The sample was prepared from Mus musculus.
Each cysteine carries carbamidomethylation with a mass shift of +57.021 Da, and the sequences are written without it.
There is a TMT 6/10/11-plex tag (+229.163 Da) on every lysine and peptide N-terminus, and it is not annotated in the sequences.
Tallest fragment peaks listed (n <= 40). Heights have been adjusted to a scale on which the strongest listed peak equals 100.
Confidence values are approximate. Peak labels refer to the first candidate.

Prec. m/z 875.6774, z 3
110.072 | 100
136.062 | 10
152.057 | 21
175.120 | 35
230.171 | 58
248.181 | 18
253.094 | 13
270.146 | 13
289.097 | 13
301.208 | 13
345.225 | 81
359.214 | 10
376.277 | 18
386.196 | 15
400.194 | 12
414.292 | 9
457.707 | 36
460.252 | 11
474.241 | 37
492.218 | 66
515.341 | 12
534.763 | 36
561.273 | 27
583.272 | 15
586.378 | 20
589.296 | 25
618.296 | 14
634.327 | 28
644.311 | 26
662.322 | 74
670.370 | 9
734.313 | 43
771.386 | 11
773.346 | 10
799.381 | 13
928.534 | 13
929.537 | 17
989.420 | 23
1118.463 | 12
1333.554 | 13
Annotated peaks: {"175.120": "y_1", "345.225": "y_3", "460.252": "y_4", "589.296": "y_5", "359.214": "b_1", "474.241": "b_2", "561.273": "b_3", "662.322": "b_4", "799.381": "b_5", "400.194": "b_5++", "457.707": "b_6++", "773.346": "y_7-H3PO4", "989.420": "y_9-H3PO4", "1118.463": "y_10-H3PO4", "1333.554": "y_12-H3PO4", "644.311": "b_4-H2O", "492.218": "b_7-H3PO4++", "634.327": "a_4", "771.386": "a_5", "253.094": "int. HD", "110.072": "imm. H", "230.171": "tag ion"}
Peptide matches:
1. EDSTHDS(+79.97)LSQESES(+79.97)DEDGIR | highly likely
2. EDSTHDS(+79.97)LSQES(+79.97)ESDEDGIR | less likely
Modified residues: phosphorylation on S7 and phosphorylation on S14
Monoisotopic mass: 2624.0003 Da
Precursor error: +3.8 ppm
Share of listed intensity explained: 70%
Protein match: RNA polymerase II-associated protein 3 (Rpap3, Q9D706)
Protein positions: 109-128
Organism: Mus musculus
Neutral mass: 2624.010 Da
Order taken from the database: S7-D15, G18-I19